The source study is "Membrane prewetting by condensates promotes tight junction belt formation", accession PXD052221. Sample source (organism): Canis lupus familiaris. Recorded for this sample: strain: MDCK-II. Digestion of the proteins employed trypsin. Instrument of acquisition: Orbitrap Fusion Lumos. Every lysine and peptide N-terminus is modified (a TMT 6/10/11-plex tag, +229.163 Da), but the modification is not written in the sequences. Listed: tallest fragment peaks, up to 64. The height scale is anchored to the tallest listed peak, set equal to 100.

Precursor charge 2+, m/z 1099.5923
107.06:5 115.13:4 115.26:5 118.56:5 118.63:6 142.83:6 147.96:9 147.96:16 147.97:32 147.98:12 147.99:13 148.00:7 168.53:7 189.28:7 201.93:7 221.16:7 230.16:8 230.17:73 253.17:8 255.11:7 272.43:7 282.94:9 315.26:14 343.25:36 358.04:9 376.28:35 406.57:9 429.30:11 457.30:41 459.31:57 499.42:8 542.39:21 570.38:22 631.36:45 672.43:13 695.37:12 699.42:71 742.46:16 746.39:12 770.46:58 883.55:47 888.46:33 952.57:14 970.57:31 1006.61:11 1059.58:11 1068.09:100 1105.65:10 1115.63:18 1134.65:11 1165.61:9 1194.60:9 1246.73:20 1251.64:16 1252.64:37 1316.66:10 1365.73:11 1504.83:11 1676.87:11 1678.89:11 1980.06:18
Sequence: LNLEAISYLAADGDM(+15.99)K, near certain
Theoretical neutral mass: 2197.1706 Da
Backbone bonds with an ion: 10 of 15
Fragment assignments:
107.06 5 ?
115.13 4 ?
115.26 5 ?
118.56 5 ?
118.63 6 ?
142.83 6 ?
147.96 9 ?
147.96 16 ?
147.97 32 ?
147.98 12 ?
147.99 13 ?
148.00 7 ?
168.53 7 ?
189.28 7 ?
201.93 7 ?
221.16 7 ?
230.16 8 ?
230.17 73 tag ion
253.17 8 ?
255.11 7 ?
272.43 7 ?
282.94 9 ?
315.26 14 a1+
343.25 36 b1+
358.04 9 ?
376.28 35 y1+
406.57 9 ?
429.30 11 a2+
457.30 41 b2+
459.31 57 y2-CH4SO+
499.42 8 ?
542.39 21 a3+
570.38 22 b3+
631.36 45 y4-CH4SO+
672.43 13 ?
695.37 12 y4+
699.42 71 b4+
742.46 16 a5+
746.39 12 y5-CH4SO+
770.46 58 b5+
883.55 47 b6+
888.46 33 y7-CH4SO+
952.57 14 b7-H2O+
970.57 31 b7+
1006.61 11 ?
1059.58 11 ?
1068.09 100 ?
1105.65 10 ?
1115.63 18 b8-H2O+
1134.65 11 ?
1165.61 9 ?
1194.60 9 ?
1246.73 20 b9+
1251.64 16 y10-CH4SO+
1252.64 37 ?
1316.66 10 ?
1365.73 11 ?
1504.83 11 ?
1676.87 11 ?
1678.89 11 ?
1980.06 18 ?